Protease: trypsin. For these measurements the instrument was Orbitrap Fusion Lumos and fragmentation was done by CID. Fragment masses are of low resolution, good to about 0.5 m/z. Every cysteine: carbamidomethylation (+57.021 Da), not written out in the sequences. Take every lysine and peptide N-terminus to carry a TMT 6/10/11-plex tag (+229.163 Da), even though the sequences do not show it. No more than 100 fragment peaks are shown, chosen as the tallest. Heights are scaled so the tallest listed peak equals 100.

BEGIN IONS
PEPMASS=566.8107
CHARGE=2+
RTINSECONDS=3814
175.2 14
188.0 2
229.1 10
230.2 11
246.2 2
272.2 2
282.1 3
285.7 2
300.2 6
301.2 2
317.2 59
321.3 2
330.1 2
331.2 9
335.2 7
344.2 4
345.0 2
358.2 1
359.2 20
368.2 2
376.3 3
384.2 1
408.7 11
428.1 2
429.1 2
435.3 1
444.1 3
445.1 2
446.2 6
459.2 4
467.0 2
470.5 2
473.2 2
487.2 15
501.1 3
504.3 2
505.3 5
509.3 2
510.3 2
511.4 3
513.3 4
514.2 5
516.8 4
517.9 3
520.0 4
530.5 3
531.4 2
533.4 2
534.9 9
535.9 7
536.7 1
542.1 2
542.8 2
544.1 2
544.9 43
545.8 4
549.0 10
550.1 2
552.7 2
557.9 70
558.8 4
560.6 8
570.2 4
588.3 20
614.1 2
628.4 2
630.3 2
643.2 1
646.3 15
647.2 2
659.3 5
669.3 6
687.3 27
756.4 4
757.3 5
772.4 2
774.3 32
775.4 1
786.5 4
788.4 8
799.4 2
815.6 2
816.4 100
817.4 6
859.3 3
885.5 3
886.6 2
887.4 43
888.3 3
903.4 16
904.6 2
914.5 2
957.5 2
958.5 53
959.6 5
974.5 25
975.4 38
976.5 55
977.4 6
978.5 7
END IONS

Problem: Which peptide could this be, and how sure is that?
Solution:
1) EQTVEAAR (0.99)

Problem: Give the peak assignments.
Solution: y1 = 175.2, y2-NH3 = 229.1, y2 = 246.2, y3-NH3 = 300.2, y3 = 317.2, a1 = 331.2, b1 = 359.2, y4-NH3 = 429.1, y4 = 446.2, a2 = 459.2, b2 = 487.2, precursor-H2O 2+ = 557.9, b3-H2O = 570.2, b3 = 588.3, y6-H2O = 628.4, y6 = 646.3, y6 M+1 = 647.2, b4-H2O = 669.3, b4 = 687.3, y7-H2O = 756.4, y7-NH3 = 757.3, y7 = 774.3, y7 M+1 = 775.4, a5 = 788.4, b5 = 816.4, b5 M+1 = 817.4, b6 = 887.4, b6 M+1 = 888.3, b7 = 958.5, b7 M+1 = 959.6

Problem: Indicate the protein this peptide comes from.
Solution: Unconventional myosin-VIIb (Myo7b, F1M885), residues 1396 to 1403 (not unique: other genes encoding it, 1).

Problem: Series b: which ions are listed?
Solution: b1, b2, b3, b4, b5, b6 and b7.